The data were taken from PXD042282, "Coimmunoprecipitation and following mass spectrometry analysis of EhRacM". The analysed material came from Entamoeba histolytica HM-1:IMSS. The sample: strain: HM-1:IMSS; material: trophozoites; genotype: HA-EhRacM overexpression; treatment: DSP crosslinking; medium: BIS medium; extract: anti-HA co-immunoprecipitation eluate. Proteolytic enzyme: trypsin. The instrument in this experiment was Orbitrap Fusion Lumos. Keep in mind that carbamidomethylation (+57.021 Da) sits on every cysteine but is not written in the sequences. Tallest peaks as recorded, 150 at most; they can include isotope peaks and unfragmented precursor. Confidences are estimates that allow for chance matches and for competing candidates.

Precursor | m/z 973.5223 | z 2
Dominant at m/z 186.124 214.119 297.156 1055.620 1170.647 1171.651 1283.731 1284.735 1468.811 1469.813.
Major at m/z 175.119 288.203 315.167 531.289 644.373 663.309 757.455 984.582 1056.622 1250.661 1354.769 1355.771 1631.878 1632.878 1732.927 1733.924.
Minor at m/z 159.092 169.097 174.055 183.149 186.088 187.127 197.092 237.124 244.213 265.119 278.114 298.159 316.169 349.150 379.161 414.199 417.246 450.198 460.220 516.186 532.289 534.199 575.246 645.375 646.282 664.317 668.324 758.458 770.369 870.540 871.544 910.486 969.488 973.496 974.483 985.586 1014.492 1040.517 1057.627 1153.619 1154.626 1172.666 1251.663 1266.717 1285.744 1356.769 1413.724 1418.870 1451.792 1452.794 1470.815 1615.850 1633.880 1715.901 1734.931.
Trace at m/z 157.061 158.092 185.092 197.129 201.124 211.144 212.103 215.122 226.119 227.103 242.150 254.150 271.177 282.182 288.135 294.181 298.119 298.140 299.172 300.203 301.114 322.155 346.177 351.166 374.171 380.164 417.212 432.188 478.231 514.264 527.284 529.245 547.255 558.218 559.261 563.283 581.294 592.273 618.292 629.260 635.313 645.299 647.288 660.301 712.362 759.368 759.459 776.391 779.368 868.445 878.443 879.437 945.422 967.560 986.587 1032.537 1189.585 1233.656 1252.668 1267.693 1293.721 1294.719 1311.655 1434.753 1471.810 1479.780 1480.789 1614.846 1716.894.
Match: NVTYNALDANLILNELR
Confidence in the match: almost certain
Competing matches: none
PTMs: none; Formula: C85H140N24O28; Monoisotopic mass: 1945.0269 Da; Error: +1.6 ppm; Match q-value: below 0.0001; Source protein: Coatomer subunit beta (EHI_088220, A0A8U0WPB4)
Fragment assignments: 158.09 = y1-NH3, 175.12 = y1, 186.09 = int NA, 186.12 = a2, 187.13 = a2 M+1, 197.09 = b2-NH3, 201.12 = int VT, 214.12 = b2, 215.12 = b2 M+1, 237.12 = int TY-CO, 265.12 = int TY, 271.18 = y2-NH3, 278.11 = int YN, 288.20 = y2, 297.16 = b3-H2O, 298.14 = b3-NH3, 298.16 = b3-H2O M+1, 299.17 = int NAL, 301.11 = int DAN, 315.17 = b3, 316.17 = b3 M+1, 349.15 = int YNA, 379.16 = int TYN, 380.16 = int TYN M+1, 414.20 = int NALD, 417.25 = y3, 450.20 = int TYNA, 460.22 = b4-H2O, 478.23 = b4, 514.26 = y4-NH3, 531.29 = y4, 532.29 = y4 M+1, 575.25 = b5-NH3, 592.27 = b5, 635.31 = a6, 644.37 = y5, 645.30 = b6-H2O, 645.38 = y5 M+1, 646.28 = b6-NH3, 647.29 = b6-NH3 M+1, 663.31 = b6, 664.32 = b6 M+1, 757.46 = y6, 758.46 = y6 M+1, 759.37 = b7-NH3, 759.46 = y6 M+2, 776.39 = b7, 870.54 = y7, 871.54 = y7 M+1, 967.56 = y8-NH3, 984.58 = y8, 985.59 = y8 M+1, 986.59 = y8 M+2, 1055.62 = y9, 1056.62 = y9 M+1, 1057.63 = y9 M+2, 1153.62 = y10-NH3, 1154.63 = y10-NH3 M+1, 1170.65 = y10, 1171.65 = y10 M+1, 1189.59 = b11, 1283.73 = y11, 1284.74 = y11 M+1, 1285.74 = y11 M+2, 1354.77 = y12, 1355.77 = y12 M+1, 1356.77 = y12 M+2, 1451.79 = y13-NH3, 1452.79 = y13-NH3 M+1, 1468.81 = y13, 1469.81 = y13 M+1, 1470.82 = y13 M+2, 1471.81 = y13 M+3, 1614.85 = y14-NH3, 1615.85 = y14-NH3 M+1, 1631.88 = y14, 1632.88 = y14 M+1, 1633.88 = y14 M+2, 1715.90 = y15-NH3, 1716.89 = y15-NH3 M+1, 1732.93 = y15, 1733.92 = y15 M+1, 1734.93 = y15 M+2